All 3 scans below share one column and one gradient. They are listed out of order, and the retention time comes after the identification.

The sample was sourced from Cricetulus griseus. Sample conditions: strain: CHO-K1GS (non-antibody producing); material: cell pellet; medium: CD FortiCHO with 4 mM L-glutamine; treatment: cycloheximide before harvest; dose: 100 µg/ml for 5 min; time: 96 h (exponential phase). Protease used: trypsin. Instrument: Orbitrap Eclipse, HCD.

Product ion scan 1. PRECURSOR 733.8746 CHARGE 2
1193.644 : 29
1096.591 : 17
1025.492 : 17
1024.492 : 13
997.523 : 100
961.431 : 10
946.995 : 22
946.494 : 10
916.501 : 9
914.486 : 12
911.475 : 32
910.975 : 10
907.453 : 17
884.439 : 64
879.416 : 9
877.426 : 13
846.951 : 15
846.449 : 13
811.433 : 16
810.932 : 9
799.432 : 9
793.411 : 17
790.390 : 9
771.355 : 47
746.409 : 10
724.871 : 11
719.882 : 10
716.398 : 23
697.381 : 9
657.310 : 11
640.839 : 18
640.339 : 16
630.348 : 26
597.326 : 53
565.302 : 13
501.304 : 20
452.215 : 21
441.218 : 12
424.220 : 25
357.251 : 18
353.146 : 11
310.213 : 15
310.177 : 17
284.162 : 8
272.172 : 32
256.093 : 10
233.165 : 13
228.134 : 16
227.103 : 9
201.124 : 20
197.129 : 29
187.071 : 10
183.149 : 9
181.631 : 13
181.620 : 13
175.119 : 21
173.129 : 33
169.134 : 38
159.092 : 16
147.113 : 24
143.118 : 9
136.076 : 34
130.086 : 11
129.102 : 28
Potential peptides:
#1 EGSPVLLNCLMYK (almost certain, 99%)
Peak labels:
1193.644 : 29 y10
1096.591 : 17 y9
1025.492 : 17 none
1024.492 : 13 none
997.523 : 100 y8
961.431 : 10 none
946.995 : 22 none
946.494 : 10 none
916.501 : 9 none
914.486 : 12 none
911.475 : 32 none
910.975 : 10 none
907.453 : 17 none
884.439 : 64 y7
879.416 : 9 none
877.426 : 13 none
846.951 : 15 none
846.449 : 13 none
811.433 : 16 none
810.932 : 9 none
799.432 : 9 none
793.411 : 17 b8-NH3
790.390 : 9 none
771.355 : 47 y6
746.409 : 10 none
724.871 : 11 prec-H2O²⁺
719.882 : 10 none
716.398 : 23 none
697.381 : 9 none
657.310 : 11 y5
640.839 : 18 y11²⁺
640.339 : 16 none
630.348 : 26 none
597.326 : 53 y10²⁺
565.302 : 13 b6-H2O
501.304 : 20 none
452.215 : 21 b5-H2O
441.218 : 12 y3
424.220 : 25 none
357.251 : 18 none
353.146 : 11 b4-H2O
310.213 : 15 internal-PVL
310.177 : 17 y2
284.162 : 8 internal-SPV
272.172 : 32 none
256.093 : 10 b3-H2O
233.165 : 13 none
228.134 : 16 internal-LN
227.103 : 9 none
201.124 : 20 none
197.129 : 29 internal-PV
187.071 : 10 b2
183.149 : 9 none
181.631 : 13 none
181.620 : 13 none
175.119 : 21 none
173.129 : 33 none
169.134 : 38 internal-PV-CO
159.092 : 16 none
147.113 : 24 y1
143.118 : 9 none
136.076 : 34 imm(Y)
130.086 : 11 y1-NH3
129.102 : 28 y1-H2O
Retention time: 89.9 min

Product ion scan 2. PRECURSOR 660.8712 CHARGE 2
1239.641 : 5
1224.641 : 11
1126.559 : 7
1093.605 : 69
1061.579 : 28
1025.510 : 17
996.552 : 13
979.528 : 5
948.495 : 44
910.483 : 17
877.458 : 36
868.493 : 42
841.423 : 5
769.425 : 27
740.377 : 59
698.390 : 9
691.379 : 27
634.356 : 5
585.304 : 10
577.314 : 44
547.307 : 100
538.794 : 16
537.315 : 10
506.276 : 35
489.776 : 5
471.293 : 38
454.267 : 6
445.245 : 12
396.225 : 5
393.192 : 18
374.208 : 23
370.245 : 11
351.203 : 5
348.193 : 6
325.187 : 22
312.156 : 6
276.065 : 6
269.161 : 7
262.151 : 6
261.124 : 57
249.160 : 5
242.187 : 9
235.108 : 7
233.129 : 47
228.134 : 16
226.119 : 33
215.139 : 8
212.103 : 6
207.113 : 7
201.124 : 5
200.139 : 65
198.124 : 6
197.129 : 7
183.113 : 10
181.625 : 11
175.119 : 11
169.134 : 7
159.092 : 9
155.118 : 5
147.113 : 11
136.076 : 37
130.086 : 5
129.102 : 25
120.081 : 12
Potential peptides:
#1 NLPQVALSFGFK (almost certain, 99%)
Peak labels:
1239.641 : 5 none
1224.641 : 11 none
1126.559 : 7 none
1093.605 : 69 y10
1061.579 : 28 none
1025.510 : 17 none
996.552 : 13 y9
979.528 : 5 y9-NH3
948.495 : 44 none
910.483 : 17 none
877.458 : 36 none
868.493 : 42 y8
841.423 : 5 none
769.425 : 27 y7
740.377 : 59 none
698.390 : 9 y6
691.379 : 27 none
634.356 : 5 none
585.304 : 10 y5
577.314 : 44 none
547.307 : 100 y10²⁺
538.794 : 16 y10-NH3²⁺
537.315 : 10 none
506.276 : 35 none
489.776 : 5 y9-H2O²⁺
471.293 : 38 none
454.267 : 6 none
445.245 : 12 none
396.225 : 5 internal-PQVA
393.192 : 18 none
374.208 : 23 none
370.245 : 11 none
351.203 : 5 y3
348.193 : 6 internal-LSF
325.187 : 22 b3
312.156 : 6 none
276.065 : 6 none
269.161 : 7 none
262.151 : 6 none
261.124 : 57 none
249.160 : 5 none
242.187 : 9 none
235.108 : 7 none
233.129 : 47 none
228.134 : 16 b2
226.119 : 33 none
215.139 : 8 none
212.103 : 6 none
207.113 : 7 none
201.124 : 5 none
200.139 : 65 a2
198.124 : 6 none
197.129 : 7 none
183.113 : 10 none
181.625 : 11 none
175.119 : 11 none
169.134 : 7 none
159.092 : 9 none
155.118 : 5 none
147.113 : 11 y1
136.076 : 37 none
130.086 : 5 y1-NH3
129.102 : 25 y1-H2O
120.081 : 12 imm(F)
Retention time: 89.8 min

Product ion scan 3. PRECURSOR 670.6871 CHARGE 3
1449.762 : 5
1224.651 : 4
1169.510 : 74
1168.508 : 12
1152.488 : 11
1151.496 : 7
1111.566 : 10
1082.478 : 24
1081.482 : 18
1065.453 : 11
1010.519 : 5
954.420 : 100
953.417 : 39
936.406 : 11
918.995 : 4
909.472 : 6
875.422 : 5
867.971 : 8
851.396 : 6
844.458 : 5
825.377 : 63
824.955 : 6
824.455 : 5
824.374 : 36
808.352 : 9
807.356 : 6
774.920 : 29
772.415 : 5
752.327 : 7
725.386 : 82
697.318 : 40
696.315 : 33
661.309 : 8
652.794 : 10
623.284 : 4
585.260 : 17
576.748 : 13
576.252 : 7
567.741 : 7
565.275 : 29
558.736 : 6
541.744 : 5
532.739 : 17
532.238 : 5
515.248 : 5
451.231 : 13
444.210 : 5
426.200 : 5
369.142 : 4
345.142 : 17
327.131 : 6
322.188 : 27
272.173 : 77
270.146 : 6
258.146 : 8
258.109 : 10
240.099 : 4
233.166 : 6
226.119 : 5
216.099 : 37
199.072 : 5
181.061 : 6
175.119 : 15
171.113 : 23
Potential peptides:
#1 SSTSVVPQITTHYTVHPR (almost certain, 99%)
Peak labels:
1449.762 : 5 y12
1224.651 : 4 y10
1169.510 : 74 none
1168.508 : 12 none
1152.488 : 11 none
1151.496 : 7 none
1111.566 : 10 y9
1082.478 : 24 none
1081.482 : 18 none
1065.453 : 11 none
1010.519 : 5 y8
954.420 : 100 none
953.417 : 39 none
936.406 : 11 none
918.995 : 4 none
909.472 : 6 y7
875.422 : 5 none
867.971 : 8 y15²⁺
851.396 : 6 none
844.458 : 5 none
825.377 : 63 none
824.955 : 6 y14²⁺ isotope
824.455 : 5 y14²⁺
824.374 : 36 none
808.352 : 9 none
807.356 : 6 none
774.920 : 29 y13²⁺
772.415 : 5 y6
752.327 : 7 none
725.386 : 82 y12²⁺
697.318 : 40 none
696.315 : 33 none
661.309 : 8 none
652.794 : 10 none
623.284 : 4 none
585.260 : 17 none
576.748 : 13 none
576.252 : 7 none
567.741 : 7 none
565.275 : 29 none
558.736 : 6 none
541.744 : 5 none
532.739 : 17 none
532.238 : 5 none
515.248 : 5 none
451.231 : 13 none
444.210 : 5 b5-H2O
426.200 : 5 none
369.142 : 4 none
345.142 : 17 b4-H2O
327.131 : 6 none
322.188 : 27 none
272.173 : 77 y2
270.146 : 6 none
258.146 : 8 none
258.109 : 10 b3-H2O
240.099 : 4 none
233.166 : 6 none
226.119 : 5 none
216.099 : 37 none
199.072 : 5 none
181.061 : 6 none
175.119 : 15 y1
171.113 : 23 none
Retention time: 43.9 min